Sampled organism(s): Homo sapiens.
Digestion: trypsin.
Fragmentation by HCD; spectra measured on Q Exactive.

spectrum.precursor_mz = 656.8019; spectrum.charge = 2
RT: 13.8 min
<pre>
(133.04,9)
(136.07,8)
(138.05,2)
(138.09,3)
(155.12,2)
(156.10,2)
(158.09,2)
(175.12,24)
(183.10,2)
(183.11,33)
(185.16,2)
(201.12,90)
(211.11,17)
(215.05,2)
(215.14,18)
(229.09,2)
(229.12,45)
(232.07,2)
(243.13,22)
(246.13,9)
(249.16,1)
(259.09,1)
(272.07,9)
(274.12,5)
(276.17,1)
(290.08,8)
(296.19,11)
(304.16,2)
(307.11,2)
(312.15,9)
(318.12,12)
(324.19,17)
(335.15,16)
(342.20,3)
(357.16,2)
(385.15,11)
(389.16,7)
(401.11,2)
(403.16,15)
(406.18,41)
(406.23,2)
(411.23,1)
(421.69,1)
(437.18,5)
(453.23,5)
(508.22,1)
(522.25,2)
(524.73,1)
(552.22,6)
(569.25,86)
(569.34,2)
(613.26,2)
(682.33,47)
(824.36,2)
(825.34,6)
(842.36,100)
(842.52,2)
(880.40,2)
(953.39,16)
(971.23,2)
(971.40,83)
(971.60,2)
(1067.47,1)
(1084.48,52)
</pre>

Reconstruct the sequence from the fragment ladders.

The precursor sits at m/z 656.8019 with charge 2+, so the neutral mass is 1311.589 Da.

y fragments, read from the C-terminus, starting with one water and one proton (19.018):
y1 175.12: +156.10 = R
y2 335.15: +160.03 = C(+57.02)
y3 406.18: +71.03 = A
y4 569.25: +163.07 = Y
y5 682.33: +113.08 = L/I
y6 842.36: +160.03 = C(+57.02)
y7 971.40: +129.04 = E
y8 1084.48: +113.08 = L/I
From the last y ion to the intact peptide (MH+): 228.12 = a gap that could be D + L/I, or E + V

Reading from the N-terminal end, the b series starts at a proton (1.007):
b2 229.12: +228.11 = a gap that could be D + L/I, or E + V, or M + P
b3 342.20: +113.08 = L/I

Result: <gap 228.11>LEC[+57.0215]LYAC[+57.0215]R, incomplete where a mass is shown. Any L could be I.

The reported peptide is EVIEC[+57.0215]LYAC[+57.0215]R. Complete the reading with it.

The gap of 228.11 is EV, calculated 228.111.
The peptide's calculated mass is 1311.595 Da.

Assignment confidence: 99%
Fragment assignments:
  133.04 Imm-C(cam)
  136.07 Imm-Y
  158.09 y1-NH3
  175.12 y1
  201.12 a2
  211.11 b2-H2O
  215.14 internal IE-CO
  229.12 b2
  232.07 internal AC[+57.0215]
  243.13 internal IE
  246.13 internal C[+57.0215]L-CO
  272.07 internal EC[+57.0215]-H2O
  274.12 internal C[+57.0215]L
  290.08 internal EC[+57.0215]
  318.12 y2-NH3
  324.19 b3-H2O
  335.15 y2
  342.20 b3
  385.15 internal IEC[+57.0215]-H2O
  389.16 y3-NH3
  403.16 internal IEC[+57.0215]
  406.18 y3
  421.69 y6++
  437.18 internal C[+57.0215]LY
  453.23 b4-H2O
  508.22 internal C[+57.0215]LYA
  552.22 y4-NH3
  569.25 y4
  613.26 b5-H2O
  682.33 y5
  825.34 y6-NH3
  842.36 y6
  953.39 y7-H2O
  971.40 y7
  1067.47 y8-NH3
  1084.48 y8